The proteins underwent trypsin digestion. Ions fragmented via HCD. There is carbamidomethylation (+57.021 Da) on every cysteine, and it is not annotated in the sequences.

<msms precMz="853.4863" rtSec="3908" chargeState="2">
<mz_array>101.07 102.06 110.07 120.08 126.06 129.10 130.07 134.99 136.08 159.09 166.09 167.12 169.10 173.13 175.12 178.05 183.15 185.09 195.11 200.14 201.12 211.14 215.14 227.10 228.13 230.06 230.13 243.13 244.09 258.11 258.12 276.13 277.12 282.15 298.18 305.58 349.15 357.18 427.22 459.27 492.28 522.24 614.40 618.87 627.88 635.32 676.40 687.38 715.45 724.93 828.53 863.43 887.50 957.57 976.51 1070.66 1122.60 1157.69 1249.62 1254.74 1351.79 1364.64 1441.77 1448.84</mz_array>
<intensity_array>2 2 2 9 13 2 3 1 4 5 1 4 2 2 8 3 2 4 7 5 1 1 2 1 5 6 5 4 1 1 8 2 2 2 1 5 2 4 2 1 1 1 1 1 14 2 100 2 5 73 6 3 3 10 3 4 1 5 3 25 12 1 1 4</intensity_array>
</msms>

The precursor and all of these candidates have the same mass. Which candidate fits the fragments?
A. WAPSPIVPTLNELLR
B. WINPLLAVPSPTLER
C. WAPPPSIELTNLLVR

Best fit: C

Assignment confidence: near certain
Annotation:
imm E 102.06
imm W 159.09
int(PP-CO) 167.12
int(AP) 169.10
int(SI-CO) 173.13
y1 175.12
int(PS) 185.09
int(PP) 195.11
int(NL-CO) 200.14
int(SI) 201.12
int(LT) 215.14
int(NL) 228.13
a2 230.13
int(IE) 243.13
b2 258.12
int(PPS) 282.15
int(PSI) 298.18
int(PSIE) 427.22
int(PPPSI) 492.28
y5 614.40
y11-H2O(2+) 618.87
y11(2+) 627.88
y12(2+) 676.40
y6 715.45
y13(2+) 724.93
y7 828.53
y8 957.57
y9 1070.66
y10 1157.69
y11 1254.74
y12 1351.79
y13 1448.84